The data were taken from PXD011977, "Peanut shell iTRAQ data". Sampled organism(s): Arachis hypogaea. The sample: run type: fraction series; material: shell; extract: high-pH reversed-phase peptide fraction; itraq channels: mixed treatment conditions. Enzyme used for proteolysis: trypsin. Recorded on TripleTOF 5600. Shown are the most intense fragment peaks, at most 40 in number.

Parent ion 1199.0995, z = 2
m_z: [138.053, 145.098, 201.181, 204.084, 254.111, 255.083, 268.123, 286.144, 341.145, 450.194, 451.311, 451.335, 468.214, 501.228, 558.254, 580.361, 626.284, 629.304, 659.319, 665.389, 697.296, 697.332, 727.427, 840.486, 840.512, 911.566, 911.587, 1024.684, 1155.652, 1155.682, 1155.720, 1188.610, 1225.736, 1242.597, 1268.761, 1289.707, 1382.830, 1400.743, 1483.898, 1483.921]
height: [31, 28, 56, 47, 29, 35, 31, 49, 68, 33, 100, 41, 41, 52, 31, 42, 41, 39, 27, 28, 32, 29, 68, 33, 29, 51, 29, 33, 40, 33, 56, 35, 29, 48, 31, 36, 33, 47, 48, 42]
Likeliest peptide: (ac)-AATPSSSAAGATNIMLAIFEK(itraq8) [90%]
Mods: acetylation on the N-terminus and an iTRAQ 8-plex tag on K21
Share of listed intensity explained: 33%
Backbone bonds with an ion: 8 of 20
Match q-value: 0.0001
Precursor neutral mass: 2396.184 Da
Order taken from the database: A1-T3, P4-N13, M15-L16
Identified fragments: {"b3": 286.144, "y1": 451.311, "int(PSSSAA)": 501.228, "y2": 580.361, "b7-H2O": 626.284, "y3": 727.427, "y4": 840.512, "y5": 911.566, "y7": 1155.682, "b14": 1242.597, "y8": 1268.761}